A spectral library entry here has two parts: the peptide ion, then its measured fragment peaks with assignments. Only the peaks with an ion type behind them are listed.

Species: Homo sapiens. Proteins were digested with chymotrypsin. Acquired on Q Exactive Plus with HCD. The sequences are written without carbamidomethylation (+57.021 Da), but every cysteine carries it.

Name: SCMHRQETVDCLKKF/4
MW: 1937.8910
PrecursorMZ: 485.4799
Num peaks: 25
104.053 114 immonium M
110.071 208 immonium H
120.081 999 immonium F
133.043 159 immonium C(cam)
166.086 203 y1
220.075 122 a2
242.185 79 internal-LK
248.070 370 b2
257.197 82 internal-KK
294.181 242 y2
348.199 168 y5²⁺
422.275 131 y3
463.723 92 y14⁴⁺
463.972 79 y14⁴⁺ isotope
465.188 125 b7²⁺
475.248 102 y11³⁺
481.224 121 p-NH3⁴⁺
481.474 88 p-NH3⁴⁺ isotope
506.707 119 b8-H2O²⁺
515.711 190 b8²⁺
520.935 185 y12³⁺
521.270 209 y12³⁺ isotope
564.616 286 y13³⁺
622.760 277 b10²⁺
810.413 107 y6
ID confidence: very strong, 99%

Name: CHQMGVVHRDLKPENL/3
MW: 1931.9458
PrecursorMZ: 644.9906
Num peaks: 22
110.072 194 immonium H
199.107 90 internal-PE-CO
227.102 188 internal-PE
229.119 89 y2-NH3
246.145 177 y2
270.102 138 a2
298.097 999 b2
341.146 123 internal-PEN
426.155 245 b3
472.240 430 y4
591.645 273 y15³⁺
638.985 187 p-H2O³⁺
639.318 552 p-NH3³⁺
667.317 89 b11²⁺
688.892 146 y12²⁺
713.283 85 b6
722.852 110 b12-NH3²⁺
731.364 206 b12²⁺
754.407 208 y13²⁺
809.432 77 y14-H2O²⁺
809.928 276 y14-NH3²⁺
818.436 314 y14²⁺
ID confidence: very strong, 99%